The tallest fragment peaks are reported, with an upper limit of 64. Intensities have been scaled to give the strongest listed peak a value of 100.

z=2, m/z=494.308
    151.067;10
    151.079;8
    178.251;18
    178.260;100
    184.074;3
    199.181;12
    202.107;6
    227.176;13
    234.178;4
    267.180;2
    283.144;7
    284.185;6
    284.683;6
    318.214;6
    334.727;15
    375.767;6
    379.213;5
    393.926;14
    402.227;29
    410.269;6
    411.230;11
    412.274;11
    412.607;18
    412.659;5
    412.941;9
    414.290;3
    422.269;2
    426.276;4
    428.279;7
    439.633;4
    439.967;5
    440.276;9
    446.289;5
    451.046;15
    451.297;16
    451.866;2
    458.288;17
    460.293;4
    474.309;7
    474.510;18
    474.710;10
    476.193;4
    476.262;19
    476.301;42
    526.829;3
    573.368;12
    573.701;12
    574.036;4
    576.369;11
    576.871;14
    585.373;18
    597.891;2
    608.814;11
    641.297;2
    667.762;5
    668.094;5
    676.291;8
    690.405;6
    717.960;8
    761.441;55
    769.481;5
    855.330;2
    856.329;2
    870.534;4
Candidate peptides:
1) ILAEKTITV - 90%
PTMs: none; Elemental formula: C45H82N10O14; Monoisotopic mass: 986.6012 Da; Explained intensity: 13%; Bond coverage: 4 of 8; Observed mass: 986.601 Da; Residues whose order the peaks leave open: E4-I7
Ions assigned:
| m/z | ion |
|---|---|
| 199.181 | a2 |
| 227.176 | b2 |
| 690.405 | y6 |
| 761.441 | y7 |
| 769.481 | b7 |
| 870.534 | b8 |

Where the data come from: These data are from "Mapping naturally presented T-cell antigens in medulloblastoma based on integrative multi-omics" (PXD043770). Organism of origin: Homo sapiens. Tissue lysed in CHAPS buffer; HLA-I (W6/32) and HLA-II (Tü39/L243) immunoaffinity purification, TFA elution, ultrafiltration; some ZipTip C18 desalted, others direct injection; label-free DDA on Orbitrap Fusion Lumos. Sample conditions: material: brain tumor tissue; clinical group: medulloblastoma; extract: HLA class I immunoprecipitation (W6/32). Protease treatment was omitted before the peptides were measured. Mass spectrometer: Orbitrap Fusion Lumos. Fragmentation method: CID.